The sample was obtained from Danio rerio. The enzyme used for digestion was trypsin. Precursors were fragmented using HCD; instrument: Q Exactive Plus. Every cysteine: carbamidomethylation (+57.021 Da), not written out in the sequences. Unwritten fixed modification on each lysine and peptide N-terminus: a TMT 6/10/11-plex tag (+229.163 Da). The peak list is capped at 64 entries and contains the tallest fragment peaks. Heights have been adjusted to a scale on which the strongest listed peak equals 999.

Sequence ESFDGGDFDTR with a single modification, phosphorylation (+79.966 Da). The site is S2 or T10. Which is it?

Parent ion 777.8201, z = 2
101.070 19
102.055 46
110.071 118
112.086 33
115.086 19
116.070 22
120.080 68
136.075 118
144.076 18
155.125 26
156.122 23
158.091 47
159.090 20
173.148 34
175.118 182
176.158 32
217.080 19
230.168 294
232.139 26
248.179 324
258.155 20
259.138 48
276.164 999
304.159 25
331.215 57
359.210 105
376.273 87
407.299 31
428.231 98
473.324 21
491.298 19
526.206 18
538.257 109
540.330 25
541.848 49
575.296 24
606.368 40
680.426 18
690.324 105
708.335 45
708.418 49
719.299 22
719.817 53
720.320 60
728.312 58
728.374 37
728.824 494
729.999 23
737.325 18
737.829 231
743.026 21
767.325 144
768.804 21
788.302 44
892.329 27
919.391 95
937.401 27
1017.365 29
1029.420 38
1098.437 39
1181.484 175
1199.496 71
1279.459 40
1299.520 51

The modification lies on S2, hence ES[Phospho]FDGGDFDTR. The site that agrees with y2 at 276.164, y4 at 538.257 and y7 at 767.325 is S2 and not T10.

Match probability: 99%
Fragment annotation:
276.164  y2
728.824  precursor-H3PO4^2
230.168  cleaved tag
175.118  y1
1181.484  b9-H3PO4
767.325  y7
538.257  y4
359.210  b1
690.324  b4-H3PO4
428.231  b2-H3PO4
919.391  b7-H3PO4
120.080  imm(F)
331.215  a1
259.138  y2-NH3
158.091  y1-NH3
102.055  imm(E)
788.302  b4
1279.459  b9
1098.437  y10-H3PO4
1029.420  y9
112.086  imm(R-NH3)
1017.365  b7
575.296  b3-H3PO4
768.804  precursor-H2O^2
258.155  y2-H2O
217.080  internal DT
526.206  b2